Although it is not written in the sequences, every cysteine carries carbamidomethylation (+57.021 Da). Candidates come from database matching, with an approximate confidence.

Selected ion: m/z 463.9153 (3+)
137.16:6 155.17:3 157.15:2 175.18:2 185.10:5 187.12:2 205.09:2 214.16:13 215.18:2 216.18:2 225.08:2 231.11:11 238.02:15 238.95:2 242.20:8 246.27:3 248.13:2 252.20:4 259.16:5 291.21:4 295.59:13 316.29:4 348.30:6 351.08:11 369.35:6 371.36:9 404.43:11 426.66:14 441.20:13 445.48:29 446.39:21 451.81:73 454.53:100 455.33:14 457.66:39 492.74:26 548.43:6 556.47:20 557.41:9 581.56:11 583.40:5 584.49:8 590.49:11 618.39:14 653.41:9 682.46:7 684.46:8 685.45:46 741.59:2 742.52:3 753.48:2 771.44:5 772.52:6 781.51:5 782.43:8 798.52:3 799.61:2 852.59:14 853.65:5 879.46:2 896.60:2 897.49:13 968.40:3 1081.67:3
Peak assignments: 155.17 = y(1) +K[Label:13C(6)15N(2)], 291.21 = y(2) +K[Label:13C(6)15N(2)], 404.43 = y(3) +I, 590.49 = y(5) +DA, 295.59 = y(5)++, 492.74 = y(8)++ +K[Label:13C(6)15N(2)]EE, 618.39 = b(10)++, 137.16 = y(1)-H2O, 548.43 = y(9)-H2O++, 259.16 = b(2)-H2O, 782.43 = b(6)-H2O, 968.40 = b(8)-H2O
Call: EFEK[Label:13C(6)15N(2)]EEDAIK[Label:13C(6)15N(2)]K[Label:13C(6)15N(2)]
Confidence: secure
Competing matches: none in contention
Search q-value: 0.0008
From protein: Uncharacterized protein (NWMN_0958, A0A0H3KFP6)
Location: 90-100
Precursor neutral mass: 1388.724 Da

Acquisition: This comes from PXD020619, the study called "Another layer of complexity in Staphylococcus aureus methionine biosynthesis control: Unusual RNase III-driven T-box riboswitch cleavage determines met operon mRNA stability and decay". Source species: Staphylococcus aureus subsp. aureus str. Newman. Conditions of this sample: strain: Newman; material: cells; medium: chemically defined medium without methionine; treatment: methionine addition after methionine deprivation; dose: 10 mM methionine. Proteolysis was carried out with trypsin. The fragment scans are low resolution (about ±0.5 m/z).